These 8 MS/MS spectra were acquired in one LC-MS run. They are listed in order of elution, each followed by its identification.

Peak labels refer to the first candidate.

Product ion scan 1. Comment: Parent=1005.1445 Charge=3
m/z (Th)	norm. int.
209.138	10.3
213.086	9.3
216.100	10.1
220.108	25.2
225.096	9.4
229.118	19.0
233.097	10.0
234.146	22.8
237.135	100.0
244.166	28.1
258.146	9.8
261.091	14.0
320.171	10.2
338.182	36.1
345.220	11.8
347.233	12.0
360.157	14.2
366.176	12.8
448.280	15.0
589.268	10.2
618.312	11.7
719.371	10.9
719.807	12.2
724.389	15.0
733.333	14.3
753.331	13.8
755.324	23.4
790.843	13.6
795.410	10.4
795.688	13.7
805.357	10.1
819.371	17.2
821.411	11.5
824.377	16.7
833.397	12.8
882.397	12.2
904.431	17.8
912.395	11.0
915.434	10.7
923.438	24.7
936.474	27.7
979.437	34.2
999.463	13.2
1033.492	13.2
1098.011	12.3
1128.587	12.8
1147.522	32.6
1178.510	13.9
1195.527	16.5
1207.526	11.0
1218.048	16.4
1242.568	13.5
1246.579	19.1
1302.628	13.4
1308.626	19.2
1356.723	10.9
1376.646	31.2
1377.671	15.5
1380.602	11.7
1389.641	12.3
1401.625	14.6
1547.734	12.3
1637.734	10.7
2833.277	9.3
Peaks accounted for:
y2: 234.146
y3: 347.233
y4: 448.280
y6: 724.389
y8: 936.474
y12: 1376.646
y14: 1547.734
y21++: 1218.048
b2: 237.135
b3: 338.182
b14: 1637.734
b14++: 819.371
y7-H2O: 821.411
b3-H2O: 320.171
b16-NH3++: 923.438
a2: 209.138
precursor-NH3+++: 999.463
int PDF: 360.157
Leading candidate: VHTLQC[Carbamidomethyl]QFLDSHGNPQNTPDFETLSK
Confidence in the match: 0.90
Chemical formula: C130H197N37O44S
Calculated mass: 3012.4036 Da
Precursor error: +2.7 ppm
Bonds covered: 10 of 25

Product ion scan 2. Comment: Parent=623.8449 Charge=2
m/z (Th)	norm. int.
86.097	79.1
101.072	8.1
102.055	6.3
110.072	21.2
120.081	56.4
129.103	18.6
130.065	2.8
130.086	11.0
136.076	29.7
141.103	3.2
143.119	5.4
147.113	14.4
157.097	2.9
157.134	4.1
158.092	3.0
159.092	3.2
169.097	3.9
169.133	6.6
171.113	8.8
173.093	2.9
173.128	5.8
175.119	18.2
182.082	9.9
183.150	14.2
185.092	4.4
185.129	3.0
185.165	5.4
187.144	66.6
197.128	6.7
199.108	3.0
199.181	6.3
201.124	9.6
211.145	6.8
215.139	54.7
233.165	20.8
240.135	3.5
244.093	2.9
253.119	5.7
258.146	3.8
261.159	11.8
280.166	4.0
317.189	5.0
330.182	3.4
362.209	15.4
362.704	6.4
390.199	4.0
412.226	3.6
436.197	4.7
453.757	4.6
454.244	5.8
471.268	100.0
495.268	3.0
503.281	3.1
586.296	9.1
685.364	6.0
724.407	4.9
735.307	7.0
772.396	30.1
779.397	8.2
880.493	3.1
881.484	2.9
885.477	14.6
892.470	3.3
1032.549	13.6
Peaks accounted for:
y1: 175.119
y4: 471.268
y5: 586.296
y6: 685.364
y7: 772.396
y8: 885.477
y9: 1032.549
b2: 215.139
b3: 362.209
y1-NH3: 158.092
y4-NH3: 454.244
b2-H2O: 197.128
a2: 187.144
int PA-CO: 141.103
int PA: 169.097
int LS-CO: 173.128
int LS: 201.124
int LF-CO: 233.165
int LF: 261.159
Imm-L/I: 86.097
Imm-Q: 101.072
Imm-F: 120.081
Leading candidate: TLFLSVDPAQR
Confidence in the match: 0.99
Chemical formula: C56H91N15O17
Calculated mass: 1245.6717 Da
Precursor error: +2.8 ppm
Bonds covered: 7 of 10

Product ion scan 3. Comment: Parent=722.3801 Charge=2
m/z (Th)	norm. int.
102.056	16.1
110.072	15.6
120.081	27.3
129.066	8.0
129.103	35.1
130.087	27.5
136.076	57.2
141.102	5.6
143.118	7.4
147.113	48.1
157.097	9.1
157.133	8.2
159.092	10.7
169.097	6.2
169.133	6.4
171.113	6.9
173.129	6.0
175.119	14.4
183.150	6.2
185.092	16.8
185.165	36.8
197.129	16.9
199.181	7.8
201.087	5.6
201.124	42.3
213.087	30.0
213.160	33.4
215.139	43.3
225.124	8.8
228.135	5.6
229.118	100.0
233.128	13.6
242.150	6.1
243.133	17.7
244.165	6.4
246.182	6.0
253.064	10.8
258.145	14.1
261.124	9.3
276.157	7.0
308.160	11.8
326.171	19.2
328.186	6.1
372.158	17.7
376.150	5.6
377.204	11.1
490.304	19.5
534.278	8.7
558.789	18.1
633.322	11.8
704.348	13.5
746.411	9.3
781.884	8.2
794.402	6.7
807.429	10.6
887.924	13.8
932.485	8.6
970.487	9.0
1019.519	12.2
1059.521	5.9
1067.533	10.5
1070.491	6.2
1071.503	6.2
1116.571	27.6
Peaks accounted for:
y1: 147.113
y2: 276.157
y6: 633.322
y7: 746.411
y8: 932.485
y9: 1019.519
y10: 1116.571
y10++: 558.789
b2: 229.118
b3: 328.186
y1-H2O: 129.103
y1-NH3: 130.087
y2-H2O: 258.145
y6-H2O++: 308.160
a2: 201.124
int EVP: 326.171
Imm-E: 102.056
Imm-W: 159.092
Leading candidate: VEVPSWLNTAAEK
Confidence in the match: 0.99
Chemical formula: C65H102N16O21
Calculated mass: 1442.7405 Da
Precursor error: +3.5 ppm
Bonds covered: 8 of 12

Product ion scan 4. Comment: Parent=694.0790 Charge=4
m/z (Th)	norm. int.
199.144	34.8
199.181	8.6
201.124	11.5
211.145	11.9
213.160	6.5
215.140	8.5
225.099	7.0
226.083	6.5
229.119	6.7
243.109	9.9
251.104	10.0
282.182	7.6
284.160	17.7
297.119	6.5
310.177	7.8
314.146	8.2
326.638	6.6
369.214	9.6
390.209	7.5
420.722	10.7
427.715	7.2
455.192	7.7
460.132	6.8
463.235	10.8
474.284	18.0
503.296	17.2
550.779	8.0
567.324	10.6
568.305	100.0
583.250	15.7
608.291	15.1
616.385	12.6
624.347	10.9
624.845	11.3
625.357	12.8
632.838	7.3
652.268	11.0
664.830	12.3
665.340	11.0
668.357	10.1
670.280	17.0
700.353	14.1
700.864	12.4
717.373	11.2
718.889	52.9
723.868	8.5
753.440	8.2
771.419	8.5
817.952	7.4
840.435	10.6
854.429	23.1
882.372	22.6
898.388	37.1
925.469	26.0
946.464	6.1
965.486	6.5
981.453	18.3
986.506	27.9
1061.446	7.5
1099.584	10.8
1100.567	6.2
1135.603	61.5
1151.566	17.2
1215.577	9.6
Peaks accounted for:
y3: 390.209
y4: 503.296
y5: 616.385
y6: 753.440
y9: 1100.567
y9++: 550.779
y10: 1215.577
y10++: 608.291
y11++: 664.830
y12++: 700.353
b2: 225.099
b4: 455.192
b5: 583.250
b6: 670.280
b8: 898.388
b9: 1061.446
y11-CH4SO++: 632.838
y12-CH4SO++: 668.357
b6-H2O: 652.268
b6-H2O++: 326.638
int ANQ: 314.146
Leading candidate: HSTEQSLDYANQAIDAM[Oxidation]EHILQSR
Confidence in the match: 0.99
Chemical formula: C115H181N35O43S
Calculated mass: 2772.2773 Da
Precursor error: +3.4 ppm
Bonds covered: 14 of 23
Likely interfering peptide: RVPVDGFSAGLVDDNDIYK (3+, m/z 694.02): y2 310.177, b5 567.324, b6 624.347, b7 771.419, y8 981.453, b10 986.506, b11 1099.584, y10 1151.566

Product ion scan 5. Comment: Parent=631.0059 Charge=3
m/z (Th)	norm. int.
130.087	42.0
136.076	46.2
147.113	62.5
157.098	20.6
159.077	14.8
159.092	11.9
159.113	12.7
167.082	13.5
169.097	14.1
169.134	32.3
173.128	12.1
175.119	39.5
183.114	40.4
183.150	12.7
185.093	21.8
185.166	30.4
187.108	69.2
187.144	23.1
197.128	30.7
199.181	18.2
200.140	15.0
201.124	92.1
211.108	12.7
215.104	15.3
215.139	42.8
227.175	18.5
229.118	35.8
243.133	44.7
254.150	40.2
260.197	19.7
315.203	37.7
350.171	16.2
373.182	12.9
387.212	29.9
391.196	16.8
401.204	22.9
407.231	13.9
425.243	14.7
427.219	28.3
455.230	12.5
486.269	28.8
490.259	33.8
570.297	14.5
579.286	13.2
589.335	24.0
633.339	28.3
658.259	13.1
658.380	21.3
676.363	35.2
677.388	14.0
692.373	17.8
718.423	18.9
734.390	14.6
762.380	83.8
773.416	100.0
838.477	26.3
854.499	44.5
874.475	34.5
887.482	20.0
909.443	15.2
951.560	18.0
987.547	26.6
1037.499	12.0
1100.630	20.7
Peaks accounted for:
y1: 147.113
y3: 315.203
y6: 658.380
y8: 854.499
b3: 373.182
b4: 486.269
b5: 633.339
b6: 762.380
b7: 909.443
b7++: 455.230
b8: 1037.499
y1-NH3: 130.087
y2-H2O: 200.140
y2-NH3: 201.124
int PVTE: 427.219
Leading candidate: RTDIFEFQPVTELPAK
Confidence in the match: 0.99
Chemical formula: C87H135N21O26
Calculated mass: 1889.9887 Da
Precursor error: +3.8 ppm
Bonds covered: 9 of 15

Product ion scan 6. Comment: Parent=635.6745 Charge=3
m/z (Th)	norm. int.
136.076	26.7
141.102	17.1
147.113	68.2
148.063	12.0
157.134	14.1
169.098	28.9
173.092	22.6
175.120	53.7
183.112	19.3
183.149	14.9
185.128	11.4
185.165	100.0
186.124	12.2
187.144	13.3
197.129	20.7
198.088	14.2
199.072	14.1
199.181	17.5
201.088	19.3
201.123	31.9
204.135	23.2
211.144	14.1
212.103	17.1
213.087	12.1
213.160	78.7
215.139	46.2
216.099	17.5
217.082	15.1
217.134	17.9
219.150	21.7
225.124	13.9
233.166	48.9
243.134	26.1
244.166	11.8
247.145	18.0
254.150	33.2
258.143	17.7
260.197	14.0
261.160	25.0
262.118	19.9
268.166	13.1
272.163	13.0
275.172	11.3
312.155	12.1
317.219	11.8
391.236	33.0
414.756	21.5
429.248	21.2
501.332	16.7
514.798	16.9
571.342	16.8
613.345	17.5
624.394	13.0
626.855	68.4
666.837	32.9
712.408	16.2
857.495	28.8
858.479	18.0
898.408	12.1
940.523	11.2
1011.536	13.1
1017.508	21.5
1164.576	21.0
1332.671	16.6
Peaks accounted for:
y1: 147.113
y2: 204.135
y3: 317.219
y10: 1017.508
y11: 1164.576
y13: 1332.671
y13++: 666.837
b2: 213.160
y2-H2O: 186.124
a2: 185.165
int GAS-H2O: 198.088
int GAS: 216.099
Leading candidate: VLVFNPAFGASHSNFLGK
Confidence in the match: 0.90
Chemical formula: C90H133N23O23
Calculated mass: 1903.9945 Da
Precursor error: +3.8 ppm
Bonds covered: 7 of 17

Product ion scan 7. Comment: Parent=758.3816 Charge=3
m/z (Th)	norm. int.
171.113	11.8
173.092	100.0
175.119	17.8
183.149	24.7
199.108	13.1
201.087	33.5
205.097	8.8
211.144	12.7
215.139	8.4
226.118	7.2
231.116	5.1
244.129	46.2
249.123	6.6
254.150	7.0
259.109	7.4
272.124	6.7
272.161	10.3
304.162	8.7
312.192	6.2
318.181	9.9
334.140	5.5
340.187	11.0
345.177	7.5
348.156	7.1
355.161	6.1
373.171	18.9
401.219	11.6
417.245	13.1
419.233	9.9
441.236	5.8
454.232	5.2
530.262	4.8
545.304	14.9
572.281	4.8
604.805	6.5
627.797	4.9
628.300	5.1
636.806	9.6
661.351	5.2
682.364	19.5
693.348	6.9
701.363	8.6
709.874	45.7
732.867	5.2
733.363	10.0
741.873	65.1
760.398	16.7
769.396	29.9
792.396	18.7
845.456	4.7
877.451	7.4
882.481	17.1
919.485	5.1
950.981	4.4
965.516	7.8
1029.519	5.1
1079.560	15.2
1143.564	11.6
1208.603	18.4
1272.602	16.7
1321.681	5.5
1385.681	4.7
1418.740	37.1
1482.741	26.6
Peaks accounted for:
y1: 175.119
y2: 304.162
y3: 417.245
y4: 545.304
y5: 682.364
y6: 769.396
y7: 882.481
y8: 1029.519
y9: 1143.564
y9++: 572.281
y10: 1272.602
y10++: 636.806
y11: 1385.681
y11++: 693.348
y12: 1482.741
y12++: 741.873
y13++: 792.396
y15++: 877.451
y16++: 950.981
b2: 173.092
b3: 244.129
b4: 373.171
y8-CH4SO: 965.516
y9-CH4SO: 1079.560
y10-CH4SO: 1208.603
y10-CH4SO++: 604.805
y10-H2O++: 627.797
y11-CH4SO: 1321.681
y11-CH4SO++: 661.351
y12-CH4SO: 1418.740
y12-CH4SO++: 709.874
y12-H2O++: 732.867
y12-NH3++: 733.363
y13-CH4SO++: 760.398
y15-CH4SO++: 845.456
b3-H2O: 226.118
b4-H2O: 355.161
a4: 345.177
int GL: 171.113
int PI-CO: 183.149
int TP: 199.108
int AE: 201.087
int FG: 205.097
int PI: 211.144
int LT: 215.139
int GLT-H2O: 254.150
int AAE: 272.124
int GLT: 272.161
int LTP: 312.192
int FGL: 318.181
int EFG: 334.140
int PIE: 340.187
int AEF: 348.156
int FGLT: 419.233
int TPIE: 441.236
int PIEN: 454.232
y10-H2O++ isotope: 628.300
Leading candidate: TAAEFGLTPIENM[Oxidation]LSHQLER
Confidence in the match: 0.99
Chemical formula: C98H157N27O33S
Calculated mass: 2272.1158 Da
Precursor error: +3.2 ppm
Bonds covered: 17 of 19

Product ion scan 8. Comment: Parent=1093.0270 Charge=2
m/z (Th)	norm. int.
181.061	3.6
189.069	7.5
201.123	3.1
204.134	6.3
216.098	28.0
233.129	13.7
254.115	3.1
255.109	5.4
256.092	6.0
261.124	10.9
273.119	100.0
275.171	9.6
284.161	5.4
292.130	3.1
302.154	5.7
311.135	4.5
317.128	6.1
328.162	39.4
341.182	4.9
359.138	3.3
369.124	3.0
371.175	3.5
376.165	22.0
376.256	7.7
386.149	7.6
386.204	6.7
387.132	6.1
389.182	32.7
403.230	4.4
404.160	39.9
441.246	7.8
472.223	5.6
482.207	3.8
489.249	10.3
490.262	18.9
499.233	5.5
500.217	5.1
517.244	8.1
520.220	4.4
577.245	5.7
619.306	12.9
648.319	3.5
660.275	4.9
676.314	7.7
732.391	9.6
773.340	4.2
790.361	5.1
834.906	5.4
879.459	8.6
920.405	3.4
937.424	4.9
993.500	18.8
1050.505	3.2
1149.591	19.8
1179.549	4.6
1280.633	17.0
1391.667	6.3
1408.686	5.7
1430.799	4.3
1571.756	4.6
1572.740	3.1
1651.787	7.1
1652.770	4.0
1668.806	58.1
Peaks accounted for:
y2: 204.134
y3: 275.171
y4: 403.230
y5: 490.262
y6: 619.306
y7: 732.391
y8: 879.459
y9: 993.500
y11: 1149.591
y12: 1280.633
y13: 1408.686
y14: 1571.756
y15: 1668.806
y15++: 834.906
b2: 216.098
b3: 273.119
b4: 404.160
b5: 517.244
y4-NH3: 386.204
y13-NH3: 1391.667
y15-NH3: 1651.787
b3-H2O: 255.109
b3-NH3: 256.092
b4-H2O: 386.149
b4-NH3: 387.132
b5-H2O: 499.233
b5-NH3: 500.217
a4: 376.165
a5: 489.249
int GM: 189.069
int PY-CO: 233.129
int PY: 261.124
int YQ: 292.130
int GMI: 302.154
int QGM: 317.128
int PYQ: 389.182
int PYQM: 520.220
int PYQMG: 577.245
int PYQMGV: 676.314
Leading candidate: SQGMIPYQMGVNFLESQAGK
Confidence in the match: 0.99
Chemical formula: C95H149N25O30S2
Calculated mass: 2184.0344 Da
Precursor error: +2.3 ppm
Bonds covered: 16 of 19

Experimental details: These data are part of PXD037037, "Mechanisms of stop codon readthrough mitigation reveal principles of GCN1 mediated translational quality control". The study covers Caenorhabditis elegans and Homo sapiens. Proteins were subjected to digestion with trypsin. Spectra from Q Exactive HF, fragmentation method HCD.